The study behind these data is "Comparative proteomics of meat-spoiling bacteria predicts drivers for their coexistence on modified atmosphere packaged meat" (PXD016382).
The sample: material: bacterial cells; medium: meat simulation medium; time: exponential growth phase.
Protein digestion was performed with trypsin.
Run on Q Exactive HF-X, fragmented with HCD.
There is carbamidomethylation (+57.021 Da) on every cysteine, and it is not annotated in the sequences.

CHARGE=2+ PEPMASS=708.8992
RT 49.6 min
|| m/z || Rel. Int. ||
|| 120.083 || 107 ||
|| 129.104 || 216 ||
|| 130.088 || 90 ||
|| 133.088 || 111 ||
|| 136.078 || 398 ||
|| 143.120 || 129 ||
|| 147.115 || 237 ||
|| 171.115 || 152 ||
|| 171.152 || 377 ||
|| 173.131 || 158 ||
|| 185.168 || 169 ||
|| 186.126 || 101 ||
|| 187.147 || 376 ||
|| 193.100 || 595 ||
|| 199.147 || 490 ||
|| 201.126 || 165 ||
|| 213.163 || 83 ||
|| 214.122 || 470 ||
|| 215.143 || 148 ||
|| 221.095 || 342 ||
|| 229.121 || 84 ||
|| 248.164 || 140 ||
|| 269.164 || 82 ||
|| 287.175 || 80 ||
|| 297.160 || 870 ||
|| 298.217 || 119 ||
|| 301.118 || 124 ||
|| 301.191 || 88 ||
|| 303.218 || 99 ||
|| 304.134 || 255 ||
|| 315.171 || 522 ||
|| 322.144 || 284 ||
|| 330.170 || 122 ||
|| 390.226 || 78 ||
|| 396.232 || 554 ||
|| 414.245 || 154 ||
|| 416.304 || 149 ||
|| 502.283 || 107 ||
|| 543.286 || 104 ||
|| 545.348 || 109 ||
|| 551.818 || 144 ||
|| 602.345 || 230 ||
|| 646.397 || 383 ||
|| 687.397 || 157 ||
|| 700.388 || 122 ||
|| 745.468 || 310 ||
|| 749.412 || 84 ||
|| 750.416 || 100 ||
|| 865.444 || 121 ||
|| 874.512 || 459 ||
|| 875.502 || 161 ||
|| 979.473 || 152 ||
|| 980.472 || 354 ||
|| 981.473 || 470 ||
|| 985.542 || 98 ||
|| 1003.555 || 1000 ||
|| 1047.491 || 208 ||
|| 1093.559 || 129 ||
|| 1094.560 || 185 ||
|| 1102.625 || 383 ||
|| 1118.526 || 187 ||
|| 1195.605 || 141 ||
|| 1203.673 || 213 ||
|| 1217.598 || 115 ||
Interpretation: [Carbamyl]-GLTVEEVTELRK, 90%
Mods: carbamylation on the N-terminus; Formula: C60H105N17O22; Error: +15.4 ppm; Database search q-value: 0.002; From protein: Large ribosomal subunit protein uL10 (rplJ, A0A2R7ZTL2); Residues: 33-44; Organism: Carnobacterium divergens; Precursor neutral mass: 1415.784 Da; Order not shown by the fragments: G1-L2
Labelled peaks:
* 1003.555 = y8
* 297.160 = b3-H2O
* 396.232 = b4-H2O
* 315.171 = b3
* 214.122 = b2
* 874.512 = y7
* 1102.625 = y9
* 646.397 = y5
* 187.147 = internal-LT-CO
* 745.468 = y6
* 147.115 = y1
* 602.345 = y10²⁺
* 129.104 = y1-H2O
* 1203.673 = y10
* 201.126 = internal-TV
* 173.131 = internal-TV-CO
* 414.245 = b4
* 416.304 = y3
* 215.143 = internal-LT
* 551.818 = y9²⁺
* 700.388 = parent-NH3²⁺
* 330.170 = internal-TVE
* 545.348 = y4
* 502.283 = y8²⁺
* 543.286 = b5
* 186.126 = a2
* 303.218 = y2
* 985.542 = y8-H2O
* 130.088 = y1-NH3
* 229.121 = internal-VE
* 287.175 = a3